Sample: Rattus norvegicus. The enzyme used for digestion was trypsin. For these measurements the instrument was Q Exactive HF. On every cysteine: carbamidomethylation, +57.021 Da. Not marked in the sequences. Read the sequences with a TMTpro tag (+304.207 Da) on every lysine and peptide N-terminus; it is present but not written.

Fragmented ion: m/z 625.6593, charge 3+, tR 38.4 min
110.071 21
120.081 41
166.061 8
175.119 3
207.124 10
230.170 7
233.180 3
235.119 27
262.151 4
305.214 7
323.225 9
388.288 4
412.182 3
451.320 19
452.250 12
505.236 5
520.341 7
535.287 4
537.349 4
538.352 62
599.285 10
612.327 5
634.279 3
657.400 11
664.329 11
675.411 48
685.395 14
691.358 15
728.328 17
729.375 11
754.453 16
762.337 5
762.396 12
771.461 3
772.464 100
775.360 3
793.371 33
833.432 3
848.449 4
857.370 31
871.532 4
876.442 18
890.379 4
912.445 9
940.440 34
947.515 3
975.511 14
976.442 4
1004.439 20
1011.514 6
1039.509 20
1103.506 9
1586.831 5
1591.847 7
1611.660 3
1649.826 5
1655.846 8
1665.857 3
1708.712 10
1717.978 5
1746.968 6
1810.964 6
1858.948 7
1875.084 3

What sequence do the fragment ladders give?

The precursor at m/z 625.6593, charge 3+, has a neutral mass of 1873.956 Da.

Take water plus a proton (19.018) as the start and read the y series from the C-terminus:
y1 451.320: +432.302 = K(+304.21)
y2 538.352: +87.032 = S
y3 675.411: +137.059 = H
y4 772.464: +97.053 = P
y5 871.532: +99.068 = V
Spacing between the final y ion and MH+: 1003.43 = an unassigned stretch

b ladder from the N-terminus, baseline proton = 1.007:
b1 452.250: +451.243 = M(+15.99) with the terminal +304.21
b2 599.285: +147.035 = M(+15.99)
b3 728.328: +129.043 = E
b4 857.370: +129.042 = E
b5 1004.439: +147.069 = F
b6 1103.506: +99.067 = V

We match the spectrum to M[Oxidation]M[Oxidation]EEFVPHSK, calculated mass 1873.956 Da.

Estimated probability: 99%
Matched peaks:
110.07: imm H
120.08: imm F
207.12: PH-CO internal
235.12: PH internal
305.21: tag ion
451.32: y1
452.25: b1
520.34: y2-H2O
535.29: b2-CH4SO
538.35: y2
599.29: b2
657.40: y3-H2O
664.33: b3-CH4SO
675.41: y3
728.33: b3
754.45: y4-H2O
772.46: y4
793.37: b4-CH4SO
857.37: b4
871.53: y5
940.44: b5-CH4SO
976.44: a5
1004.44: b5
1039.51: b6-CH4SO
1103.51: b6